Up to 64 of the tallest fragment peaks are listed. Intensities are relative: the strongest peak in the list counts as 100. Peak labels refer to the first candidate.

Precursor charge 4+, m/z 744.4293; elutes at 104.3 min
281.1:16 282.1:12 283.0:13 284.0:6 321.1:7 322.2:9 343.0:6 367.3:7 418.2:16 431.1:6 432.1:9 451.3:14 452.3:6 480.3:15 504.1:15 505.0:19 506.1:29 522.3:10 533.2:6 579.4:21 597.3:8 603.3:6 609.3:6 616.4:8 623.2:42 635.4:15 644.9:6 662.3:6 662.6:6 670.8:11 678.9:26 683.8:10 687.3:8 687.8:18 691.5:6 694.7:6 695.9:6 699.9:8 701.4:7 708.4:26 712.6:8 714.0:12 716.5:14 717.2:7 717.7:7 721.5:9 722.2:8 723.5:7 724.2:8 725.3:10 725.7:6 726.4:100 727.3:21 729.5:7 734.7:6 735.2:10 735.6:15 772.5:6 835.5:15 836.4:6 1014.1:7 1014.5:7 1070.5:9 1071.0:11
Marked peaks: 418.2 = b1 | 451.3 = y1 | 522.3 = y2 | 609.3 = y9^2+ | 616.4 = b3 | 623.2 = y3 | 726.4 = b4-18 | 727.3 = b4-18 iso1 | 835.5 = y5 | 836.4 = y5 iso1 | 1014.1 = b17^2+ | 1071.0 = b18^2+
Peptide: (+304.21)-IVVQPLDAEQTTASGLVIPDTAK(+304.21)
ID confidence: probable, 90%
PTMs: a TMTpro tag on the N-terminus and a TMTpro tag on K23
Monoisotopic mass: 2973.6883 Da
Matched intensity: 32%
Bond coverage: 8 of 22
From protein: Co-chaperonin GroES (groES, A0A291QE72)
Neutral mass: 2973.688 Da
Order not fixed by the main ion series: Q4-S14, G15-V17, P19-D20

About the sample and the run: Taxonomy: Streptomyces formicae. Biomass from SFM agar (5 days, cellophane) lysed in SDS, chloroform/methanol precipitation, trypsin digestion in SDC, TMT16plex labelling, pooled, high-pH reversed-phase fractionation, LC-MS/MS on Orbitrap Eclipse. Digestion enzyme: trypsin. Acquisition details: instrument Orbitrap Eclipse, fragmentation CID. Expect fragment mass errors of up to 0.5 m/z.